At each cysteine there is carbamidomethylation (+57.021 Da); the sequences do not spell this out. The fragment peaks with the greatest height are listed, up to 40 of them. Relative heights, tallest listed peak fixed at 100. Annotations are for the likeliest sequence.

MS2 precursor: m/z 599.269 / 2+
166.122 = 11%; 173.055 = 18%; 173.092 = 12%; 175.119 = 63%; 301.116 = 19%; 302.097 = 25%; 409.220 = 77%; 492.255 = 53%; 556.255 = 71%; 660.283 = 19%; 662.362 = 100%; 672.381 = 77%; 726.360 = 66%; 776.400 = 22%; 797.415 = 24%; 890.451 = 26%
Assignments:
y1+ 175.12
y3+ 409.22
y4+ 556.26
y6+ 726.36
b4+ 301.12
y4-CH4SO+ 492.26
y6-CH4SO+ 662.36
y7-CH4SO+ 776.40
y9-CH4SO+ 890.45
GD internal 173.06
Best match: AGDGGNGLM(+15.99)SFR (0.90)
Calculated mass: 1196.5244 Da; Bonds covered: 5 of 11; Protein's organism: Pseudomonas aeruginosa; Precursor neutral mass: 1196.523 Da; Order not fixed by the main ion series: A1-G4, G5-N6, G7-L8, S10-F11

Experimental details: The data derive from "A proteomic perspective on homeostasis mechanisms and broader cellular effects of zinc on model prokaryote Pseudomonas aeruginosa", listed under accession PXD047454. The biological source of the sample is Pseudomonas aeruginosa PAO1. Conditions of this sample: material: cells; medium: M9 minimal medium; time: 16 h (mid-log phase). The digesting enzyme was trypsin. The measurements were made on Q Exactive.